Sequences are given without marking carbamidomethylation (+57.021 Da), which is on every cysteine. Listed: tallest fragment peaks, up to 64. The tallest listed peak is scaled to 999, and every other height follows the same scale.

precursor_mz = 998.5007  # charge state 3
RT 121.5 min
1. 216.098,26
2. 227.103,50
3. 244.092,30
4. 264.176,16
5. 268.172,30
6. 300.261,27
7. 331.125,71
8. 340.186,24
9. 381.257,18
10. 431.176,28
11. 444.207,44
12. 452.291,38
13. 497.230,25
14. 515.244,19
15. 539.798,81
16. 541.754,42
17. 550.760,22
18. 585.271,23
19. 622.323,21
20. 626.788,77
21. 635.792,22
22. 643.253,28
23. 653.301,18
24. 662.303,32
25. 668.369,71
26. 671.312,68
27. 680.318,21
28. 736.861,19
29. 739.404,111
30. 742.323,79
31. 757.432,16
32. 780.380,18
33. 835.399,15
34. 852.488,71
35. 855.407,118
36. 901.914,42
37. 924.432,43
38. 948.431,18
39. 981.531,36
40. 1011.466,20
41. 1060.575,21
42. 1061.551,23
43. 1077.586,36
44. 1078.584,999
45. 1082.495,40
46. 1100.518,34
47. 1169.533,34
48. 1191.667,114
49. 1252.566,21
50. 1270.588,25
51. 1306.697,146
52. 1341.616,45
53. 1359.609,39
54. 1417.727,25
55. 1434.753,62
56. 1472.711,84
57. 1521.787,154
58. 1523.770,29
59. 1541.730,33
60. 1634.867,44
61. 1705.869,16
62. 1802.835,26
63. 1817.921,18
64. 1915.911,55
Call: TR[Label:13C(6)]S[Phospho]PDVISSASTALSQDIPEIASEALSR[Label:13C(6)]
Match probability: 0.99
Alternatives: none close
Modifications: a heavy SILAC label on R2, phosphorylation on S3 and a heavy SILAC label on R28
Formula: C109[13C]12H206N35O50P
Mass error: +0.3 ppm
Backbone bonds with an ion: 20 of 27
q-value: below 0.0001
Protein: Enhancer of mRNA-decapping protein 4 (EDC4, Q6P2E9)
Organism: Homo sapiens
Annotation:
1. 216.098,26 internal SQ
2. 227.103,50 internal PE
3. 244.092,30 internal QD
4. 264.176,16 b2
5. 268.172,30 y2
6. 300.261,27 ?
7. 331.125,71 internal SQD
8. 340.186,24 internal IPE
9. 381.257,18 y3
10. 431.176,28 b3
11. 444.207,44 internal LSQD
12. 452.291,38 y4
13. 497.230,25 ?
14. 515.244,19 b9^2+
15. 539.798,81 y10^2+
16. 541.754,42 b10-H2O^2+
17. 550.760,22 b10^2+
18. 585.271,23 b11-H2O^2+
19. 622.323,21 ?
20. 626.788,77 ?
21. 635.792,22 b12-H2O^2+
22. 643.253,28 b5
23. 653.301,18 ?
24. 662.303,32 ?
25. 668.369,71 y6
26. 671.312,68 b13-H2O^2+
27. 680.318,21 b13^2+
28. 736.861,19 b14^2+
29. 739.404,111 y7
30. 742.323,79 b6
31. 757.432,16 b7-H3PO4
32. 780.380,18 b15^2+
33. 835.399,15 b16-H2O^2+
34. 852.488,71 y8
35. 855.407,118 b7
36. 901.914,42 b17^2+
37. 924.432,43 b8-H2O
38. 948.431,18 ?
39. 981.531,36 y9
40. 1011.466,20 b9-H2O
41. 1060.575,21 y10-H2O
42. 1061.551,23 y10-NH3
43. 1077.586,36 ?
44. 1078.584,999 y10
45. 1082.495,40 b10-H2O
46. 1100.518,34 b10
47. 1169.533,34 b11-H2O
48. 1191.667,114 y11
49. 1252.566,21 ?
50. 1270.588,25 b12-H2O
51. 1306.697,146 y12
52. 1341.616,45 b13-H2O
53. 1359.609,39 b13
54. 1417.727,25 y13-NH3
55. 1434.753,62 y13
56. 1472.711,84 b14
57. 1521.787,154 y14
58. 1523.770,29 ?
59. 1541.730,33 b15-H2O
60. 1634.867,44 y15
61. 1705.869,16 ?
62. 1802.835,26 b17
63. 1817.921,18 b18-H3PO4
64. 1915.911,55 b18

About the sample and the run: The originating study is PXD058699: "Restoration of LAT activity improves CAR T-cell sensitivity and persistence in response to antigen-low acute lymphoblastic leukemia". Sample from Homo sapiens. The sample: strain: Jurkat (CD22BBz CAR clone) co-incubated with NALM6; material: cells; time: 15 min co-incubation; extract: phosphopeptides (TiO2 and Fe-NTA enrichment); fraction: high pH fraction 5. The protease here was trypsin. MS/MS on Q Exactive HF-X, fragmentation by HCD.